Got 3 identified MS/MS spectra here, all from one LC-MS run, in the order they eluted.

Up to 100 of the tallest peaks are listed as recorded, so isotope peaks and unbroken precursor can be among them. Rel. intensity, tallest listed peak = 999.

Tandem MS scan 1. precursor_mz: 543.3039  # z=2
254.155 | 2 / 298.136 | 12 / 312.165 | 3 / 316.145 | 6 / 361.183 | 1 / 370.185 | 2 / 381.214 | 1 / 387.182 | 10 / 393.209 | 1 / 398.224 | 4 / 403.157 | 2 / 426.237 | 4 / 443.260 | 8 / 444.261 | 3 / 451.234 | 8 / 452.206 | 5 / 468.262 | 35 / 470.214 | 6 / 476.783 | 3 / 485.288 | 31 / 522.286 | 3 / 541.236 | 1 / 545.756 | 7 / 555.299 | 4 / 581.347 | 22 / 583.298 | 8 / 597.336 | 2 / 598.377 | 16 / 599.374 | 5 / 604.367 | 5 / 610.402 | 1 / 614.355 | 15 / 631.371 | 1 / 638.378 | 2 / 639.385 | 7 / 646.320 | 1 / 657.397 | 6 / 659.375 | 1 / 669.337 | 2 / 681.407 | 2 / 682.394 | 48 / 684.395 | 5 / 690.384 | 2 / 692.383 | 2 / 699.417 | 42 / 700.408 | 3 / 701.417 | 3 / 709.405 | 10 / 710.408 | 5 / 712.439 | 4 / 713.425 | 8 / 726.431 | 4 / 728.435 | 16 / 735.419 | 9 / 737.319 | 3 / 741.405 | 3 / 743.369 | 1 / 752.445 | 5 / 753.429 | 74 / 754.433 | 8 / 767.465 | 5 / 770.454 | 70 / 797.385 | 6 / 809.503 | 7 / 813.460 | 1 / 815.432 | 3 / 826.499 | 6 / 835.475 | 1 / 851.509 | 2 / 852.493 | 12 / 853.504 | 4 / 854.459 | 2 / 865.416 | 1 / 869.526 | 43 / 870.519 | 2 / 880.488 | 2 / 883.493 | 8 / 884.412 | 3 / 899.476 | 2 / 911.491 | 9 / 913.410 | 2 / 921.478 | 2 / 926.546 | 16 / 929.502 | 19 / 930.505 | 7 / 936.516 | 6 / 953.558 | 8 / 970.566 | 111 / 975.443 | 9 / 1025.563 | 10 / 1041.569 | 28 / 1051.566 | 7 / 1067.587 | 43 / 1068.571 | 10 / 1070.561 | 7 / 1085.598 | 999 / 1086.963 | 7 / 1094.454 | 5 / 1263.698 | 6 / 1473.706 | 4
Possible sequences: {"DTVATLPRGR": 0.99}
Peak identities: 298.136 = b3-18, 316.145 = b3, 387.182 = b4, 468.262 = y4-17, 470.214 = b5-18, 476.783 = y9-18^2+, 485.288 = y4, 581.347 = y5-17, 583.298 = b6-18, 681.407 = y6-18, 682.394 = y6-17, 699.417 = y6, 752.445 = y7-18, 753.429 = y7-17, 754.433 = y7-17 iso1, 770.454 = y7, 851.509 = y8-18, 852.493 = y8-17, 853.504 = y8-17 iso1, 854.459 = b8, 869.526 = y8, 870.519 = y8 iso1, 883.493 = a9, 911.491 = b9, 970.566 = y9, 1085.598 = parent

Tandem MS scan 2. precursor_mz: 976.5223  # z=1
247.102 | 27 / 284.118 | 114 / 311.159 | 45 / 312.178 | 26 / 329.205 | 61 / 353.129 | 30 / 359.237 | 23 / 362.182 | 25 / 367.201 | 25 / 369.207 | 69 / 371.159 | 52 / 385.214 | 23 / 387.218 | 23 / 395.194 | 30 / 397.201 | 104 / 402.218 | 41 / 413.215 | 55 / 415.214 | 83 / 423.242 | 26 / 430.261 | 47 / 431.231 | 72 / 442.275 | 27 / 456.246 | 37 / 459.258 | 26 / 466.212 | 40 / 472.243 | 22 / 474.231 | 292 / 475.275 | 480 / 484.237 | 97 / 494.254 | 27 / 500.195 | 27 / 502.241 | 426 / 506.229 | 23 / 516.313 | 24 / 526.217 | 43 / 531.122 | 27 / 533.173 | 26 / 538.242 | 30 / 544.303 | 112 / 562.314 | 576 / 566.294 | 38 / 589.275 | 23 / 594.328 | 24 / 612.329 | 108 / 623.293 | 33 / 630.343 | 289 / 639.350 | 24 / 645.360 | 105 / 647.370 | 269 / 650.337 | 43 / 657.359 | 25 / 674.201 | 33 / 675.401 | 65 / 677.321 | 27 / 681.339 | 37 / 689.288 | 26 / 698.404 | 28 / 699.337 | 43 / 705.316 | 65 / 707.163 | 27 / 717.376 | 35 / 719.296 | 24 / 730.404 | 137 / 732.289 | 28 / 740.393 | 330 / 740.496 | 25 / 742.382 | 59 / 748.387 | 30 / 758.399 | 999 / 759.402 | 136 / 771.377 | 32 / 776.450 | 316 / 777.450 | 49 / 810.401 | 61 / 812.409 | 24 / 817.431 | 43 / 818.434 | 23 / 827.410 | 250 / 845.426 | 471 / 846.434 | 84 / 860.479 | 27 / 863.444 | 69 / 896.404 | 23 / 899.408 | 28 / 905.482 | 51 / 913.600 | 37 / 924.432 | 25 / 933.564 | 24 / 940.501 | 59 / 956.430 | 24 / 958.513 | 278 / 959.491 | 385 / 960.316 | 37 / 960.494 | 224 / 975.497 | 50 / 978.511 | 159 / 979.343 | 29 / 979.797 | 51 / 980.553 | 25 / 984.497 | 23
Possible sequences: {"AETLSKQSI": 0.99}
Peak identities: 387.218 = a4, 397.201 = b4-18, 415.214 = b4, 430.261 = int TLSK, 475.275 = y4, 484.237 = b5-18, 502.241 = b5, 544.303 = y5-18, 562.314 = y5, 612.329 = b6-18, 630.343 = b6, 675.401 = y6, 730.404 = a7, 740.393 = b7-18, 758.399 = b7, 759.402 = b7 iso1, 776.450 = y7, 777.450 = y7 iso1, 817.431 = a8, 818.434 = a8 iso1, 827.410 = b8-18, 845.426 = b8, 846.434 = b8 iso1, 905.482 = y8, 958.513 = parent-18, 959.491 = parent-17, 960.494 = parent-17 iso1

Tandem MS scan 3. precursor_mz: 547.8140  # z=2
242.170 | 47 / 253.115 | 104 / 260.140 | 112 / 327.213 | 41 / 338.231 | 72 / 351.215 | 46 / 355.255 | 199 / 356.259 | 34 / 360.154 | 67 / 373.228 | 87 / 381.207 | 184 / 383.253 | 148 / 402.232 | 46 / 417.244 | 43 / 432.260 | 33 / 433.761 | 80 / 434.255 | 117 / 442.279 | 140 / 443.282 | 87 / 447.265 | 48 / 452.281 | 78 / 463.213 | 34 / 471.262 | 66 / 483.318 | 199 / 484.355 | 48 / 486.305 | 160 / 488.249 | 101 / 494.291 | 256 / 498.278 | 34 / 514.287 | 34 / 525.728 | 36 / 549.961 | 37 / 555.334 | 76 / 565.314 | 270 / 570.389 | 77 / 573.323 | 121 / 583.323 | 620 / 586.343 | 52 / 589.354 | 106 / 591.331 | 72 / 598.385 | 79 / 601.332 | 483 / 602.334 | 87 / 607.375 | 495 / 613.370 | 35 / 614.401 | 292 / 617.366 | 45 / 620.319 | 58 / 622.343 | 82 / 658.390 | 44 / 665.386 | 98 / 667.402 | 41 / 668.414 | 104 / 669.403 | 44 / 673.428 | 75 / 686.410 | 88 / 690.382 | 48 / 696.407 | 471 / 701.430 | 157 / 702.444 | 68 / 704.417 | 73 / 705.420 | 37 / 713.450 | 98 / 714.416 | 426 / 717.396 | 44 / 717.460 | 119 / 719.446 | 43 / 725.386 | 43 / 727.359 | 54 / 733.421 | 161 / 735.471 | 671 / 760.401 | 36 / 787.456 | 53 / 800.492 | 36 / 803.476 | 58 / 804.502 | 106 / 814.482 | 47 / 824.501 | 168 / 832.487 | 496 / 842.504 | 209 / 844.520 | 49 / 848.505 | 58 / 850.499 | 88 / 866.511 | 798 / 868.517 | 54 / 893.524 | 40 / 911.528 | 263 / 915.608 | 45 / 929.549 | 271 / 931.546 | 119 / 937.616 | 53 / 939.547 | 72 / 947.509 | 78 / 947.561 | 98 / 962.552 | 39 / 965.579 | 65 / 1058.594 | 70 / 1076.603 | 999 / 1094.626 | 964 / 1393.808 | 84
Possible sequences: {"EVMKLLKSF": 0.99}
Peak identities: 253.115 = y2, 260.140 = int MK, 360.154 = b3, 373.228 = int MKL, 381.207 = y3, 433.761 = y7^2+, 486.305 = int MKLL, 488.249 = b4, 494.291 = y4, 583.323 = b5-18, 589.354 = y5-18, 601.332 = b5, 602.334 = b5 iso1, 607.375 = y5, 696.407 = b6-18, 714.416 = b6, 717.460 = y6-18, 735.471 = y6, 824.501 = b7-18, 842.504 = b7, 848.505 = y7-18, 866.511 = y7, 911.528 = b8-18, 929.549 = b8, 947.561 = y8-18, 965.579 = y8, 1094.626 = parent

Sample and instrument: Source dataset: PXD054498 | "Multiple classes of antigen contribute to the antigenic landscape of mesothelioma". Biological source: Homo sapiens. Sample details: material: pleural effusion cells; clinical group: epithelioid malignant pleural mesothelioma; extract: HLA class I peptides (W6/32 immunoprecipitation). Digestion protocol: none (no protease). Run on Bruker Daltonics timsTOF series.